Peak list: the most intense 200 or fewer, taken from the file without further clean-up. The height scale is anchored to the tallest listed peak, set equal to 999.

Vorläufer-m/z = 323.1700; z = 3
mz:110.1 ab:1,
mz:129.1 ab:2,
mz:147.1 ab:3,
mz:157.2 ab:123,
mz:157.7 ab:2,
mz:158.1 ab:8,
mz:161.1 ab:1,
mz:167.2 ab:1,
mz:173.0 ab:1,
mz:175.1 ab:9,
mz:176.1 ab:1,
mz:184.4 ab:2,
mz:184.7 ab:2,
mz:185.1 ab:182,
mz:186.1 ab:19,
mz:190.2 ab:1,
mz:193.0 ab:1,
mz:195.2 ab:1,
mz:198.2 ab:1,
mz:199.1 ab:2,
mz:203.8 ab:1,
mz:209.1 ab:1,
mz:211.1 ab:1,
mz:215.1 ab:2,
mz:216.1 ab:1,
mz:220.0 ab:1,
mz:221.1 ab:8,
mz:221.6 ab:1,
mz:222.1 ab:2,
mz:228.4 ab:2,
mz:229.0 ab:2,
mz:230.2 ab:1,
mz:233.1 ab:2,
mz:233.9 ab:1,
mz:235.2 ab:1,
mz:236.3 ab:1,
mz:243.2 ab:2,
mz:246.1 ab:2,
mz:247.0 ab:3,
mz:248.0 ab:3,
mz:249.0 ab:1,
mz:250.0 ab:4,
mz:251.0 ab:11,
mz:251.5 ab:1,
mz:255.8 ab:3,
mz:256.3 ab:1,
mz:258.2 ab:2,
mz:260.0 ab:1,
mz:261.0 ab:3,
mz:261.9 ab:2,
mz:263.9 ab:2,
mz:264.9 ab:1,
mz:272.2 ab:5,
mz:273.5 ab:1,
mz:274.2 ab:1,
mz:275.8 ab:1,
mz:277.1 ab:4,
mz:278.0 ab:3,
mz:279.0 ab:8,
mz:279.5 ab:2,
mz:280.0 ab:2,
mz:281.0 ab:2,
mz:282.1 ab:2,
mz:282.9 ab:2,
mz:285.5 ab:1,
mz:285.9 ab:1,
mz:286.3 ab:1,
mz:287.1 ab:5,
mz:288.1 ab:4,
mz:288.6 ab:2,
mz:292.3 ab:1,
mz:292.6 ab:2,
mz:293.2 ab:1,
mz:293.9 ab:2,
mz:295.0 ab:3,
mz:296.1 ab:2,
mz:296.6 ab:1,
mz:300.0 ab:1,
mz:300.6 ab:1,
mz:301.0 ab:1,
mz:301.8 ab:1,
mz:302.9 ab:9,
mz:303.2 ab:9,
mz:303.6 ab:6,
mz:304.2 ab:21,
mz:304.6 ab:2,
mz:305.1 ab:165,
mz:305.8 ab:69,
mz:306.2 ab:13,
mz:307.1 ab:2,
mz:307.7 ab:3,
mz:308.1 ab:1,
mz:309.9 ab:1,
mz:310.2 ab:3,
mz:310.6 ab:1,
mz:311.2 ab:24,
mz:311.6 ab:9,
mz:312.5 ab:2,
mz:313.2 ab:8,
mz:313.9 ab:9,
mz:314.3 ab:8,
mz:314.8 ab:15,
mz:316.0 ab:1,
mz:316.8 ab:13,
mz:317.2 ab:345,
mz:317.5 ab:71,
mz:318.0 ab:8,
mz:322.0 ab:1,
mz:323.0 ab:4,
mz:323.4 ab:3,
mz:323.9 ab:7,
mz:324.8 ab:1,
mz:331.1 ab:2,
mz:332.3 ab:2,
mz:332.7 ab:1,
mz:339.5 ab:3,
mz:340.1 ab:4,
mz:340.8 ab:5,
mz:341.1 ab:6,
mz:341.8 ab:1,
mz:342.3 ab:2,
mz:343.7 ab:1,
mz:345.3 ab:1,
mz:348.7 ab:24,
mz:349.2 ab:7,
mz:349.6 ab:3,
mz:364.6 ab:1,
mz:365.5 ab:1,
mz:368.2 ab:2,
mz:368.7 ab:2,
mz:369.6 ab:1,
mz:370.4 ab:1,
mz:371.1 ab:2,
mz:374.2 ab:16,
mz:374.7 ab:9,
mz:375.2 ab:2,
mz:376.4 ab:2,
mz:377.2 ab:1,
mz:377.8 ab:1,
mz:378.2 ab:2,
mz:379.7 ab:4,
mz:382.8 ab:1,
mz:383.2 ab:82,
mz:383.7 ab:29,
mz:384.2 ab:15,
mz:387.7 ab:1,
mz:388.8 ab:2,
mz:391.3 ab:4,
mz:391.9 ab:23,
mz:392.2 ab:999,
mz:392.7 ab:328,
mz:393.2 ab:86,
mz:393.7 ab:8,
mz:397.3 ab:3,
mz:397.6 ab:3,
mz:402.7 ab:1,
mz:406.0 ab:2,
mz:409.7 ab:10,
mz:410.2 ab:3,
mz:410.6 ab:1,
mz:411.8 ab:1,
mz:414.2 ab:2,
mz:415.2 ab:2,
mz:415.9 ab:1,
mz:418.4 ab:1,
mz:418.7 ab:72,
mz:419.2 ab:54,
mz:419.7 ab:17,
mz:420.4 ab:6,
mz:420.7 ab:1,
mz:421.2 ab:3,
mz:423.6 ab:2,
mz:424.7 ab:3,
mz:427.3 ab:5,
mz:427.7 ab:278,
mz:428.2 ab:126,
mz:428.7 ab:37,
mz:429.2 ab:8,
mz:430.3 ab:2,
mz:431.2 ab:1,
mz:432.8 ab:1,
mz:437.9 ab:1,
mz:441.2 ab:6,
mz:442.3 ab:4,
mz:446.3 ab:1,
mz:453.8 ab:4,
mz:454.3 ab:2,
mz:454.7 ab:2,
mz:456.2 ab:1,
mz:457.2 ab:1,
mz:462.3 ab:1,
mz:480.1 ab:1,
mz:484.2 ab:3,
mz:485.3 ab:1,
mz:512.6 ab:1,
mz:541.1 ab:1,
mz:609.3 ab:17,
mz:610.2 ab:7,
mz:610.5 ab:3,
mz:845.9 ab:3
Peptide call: LASSPAHER
Chance of being right: 0.99
Chemical formula: C40H66N14O14
Calculated monoisotopic mass: 966.4883 Da
Precursor error: -0.1 ppm
Explained intensity: 61%
Cleavages seen: 5 of 8
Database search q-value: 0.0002
Species: Bifidobacterium longum
Neutral mass: 966.488 Da
Residues the ladder does not order: P5-H7, E8-R9
Assigned peaks: 304.2 y2, 305.1 y5 2+, 348.7 y6 2+, 392.2 y7 2+, 427.7 y8 2+, 185.1 b2, 383.2 y7-H2O 2+, 418.7 y8-H2O 2+, 157.2 a2 or y1-H2O, 317.2 parent-H2O 3+

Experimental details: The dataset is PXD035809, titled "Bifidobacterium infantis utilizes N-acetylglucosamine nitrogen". Organisms in this study: Bifidobacterium longum subsp. infantis and Bifidobacterium longum subsp. infantis ATCC 15697 = JCM 1222 = DSM 20088. Conditions of this sample: strain: ATCC 15697 (UMA 272); material: cells; medium: modified MRS with L-cysteine 0.03% only; time: mid-exponential phase. The protein sample was treated with trypsin for digestion. Mass spectrometer: Orbitrap Fusion. Fragment tolerance: 0.5 m/z.